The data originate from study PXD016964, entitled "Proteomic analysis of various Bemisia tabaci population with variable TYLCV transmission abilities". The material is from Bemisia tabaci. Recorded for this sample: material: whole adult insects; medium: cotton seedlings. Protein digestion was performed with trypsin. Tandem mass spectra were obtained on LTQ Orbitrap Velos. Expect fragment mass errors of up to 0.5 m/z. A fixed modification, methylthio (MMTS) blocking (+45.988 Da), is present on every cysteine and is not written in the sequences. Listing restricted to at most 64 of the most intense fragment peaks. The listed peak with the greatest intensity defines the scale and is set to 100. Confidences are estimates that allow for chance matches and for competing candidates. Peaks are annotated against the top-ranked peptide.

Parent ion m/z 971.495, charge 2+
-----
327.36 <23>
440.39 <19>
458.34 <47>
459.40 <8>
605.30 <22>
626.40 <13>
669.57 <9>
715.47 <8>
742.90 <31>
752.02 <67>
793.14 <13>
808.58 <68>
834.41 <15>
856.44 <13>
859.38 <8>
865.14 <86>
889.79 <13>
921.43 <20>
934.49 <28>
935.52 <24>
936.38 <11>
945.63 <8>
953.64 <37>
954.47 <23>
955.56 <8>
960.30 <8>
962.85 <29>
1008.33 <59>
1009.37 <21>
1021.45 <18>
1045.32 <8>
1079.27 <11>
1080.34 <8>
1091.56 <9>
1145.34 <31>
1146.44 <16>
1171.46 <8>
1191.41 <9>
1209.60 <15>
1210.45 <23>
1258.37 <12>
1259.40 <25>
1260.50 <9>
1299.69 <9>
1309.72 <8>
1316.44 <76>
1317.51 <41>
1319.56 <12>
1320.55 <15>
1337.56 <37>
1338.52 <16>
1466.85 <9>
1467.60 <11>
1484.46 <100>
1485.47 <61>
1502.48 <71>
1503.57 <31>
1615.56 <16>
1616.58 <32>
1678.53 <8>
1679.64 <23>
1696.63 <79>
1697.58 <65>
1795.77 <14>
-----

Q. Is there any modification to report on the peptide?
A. No, nothing to report.

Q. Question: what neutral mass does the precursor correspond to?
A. 1940.975 Da, calculated as (m/z − 1.00728) × 2.

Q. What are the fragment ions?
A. y4 at 458.34 | y5 at 605.30 | y7 at 834.41 | y8 at 921.43 | y9 at 1008.33 | y10 at 1145.34 | y11 at 1259.40 | y12 at 1316.44 | y13 at 1502.48 | y13^2 at 752.02 | y14 at 1615.56 | y14^2 at 808.58 | y15^2 at 865.14 | b5 at 626.40 | b8 at 934.49 | b9 at 1021.45 | b11 at 1209.60 | b12 at 1337.56 | b13 at 1484.46 | b15 at 1696.63 | b16 at 1795.77 | b11-H2O at 1191.41 | b12-H2O at 1319.56 | b12-NH3 at 1320.55 | b13-NH3 at 1467.60 | b15-H2O at 1678.53 | b15-NH3 at 1679.64 | a12 at 1309.72 | b13^2 or y13-H2O^2 at 742.90 | y4 M+1 at 459.40 | y9 M+1 at 1009.37 | y10 M+1 at 1146.44 | y11 M+1 at 1260.50 | y12 M+1 at 1317.51 | b12 M+1 at 1338.52 | b13 M+1 at 1485.47 | y13 M+1 at 1503.57 | b15 M+1 at 1697.58

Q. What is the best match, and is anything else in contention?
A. NVIIWGNHSSTQFPDVK (prob. 0.99)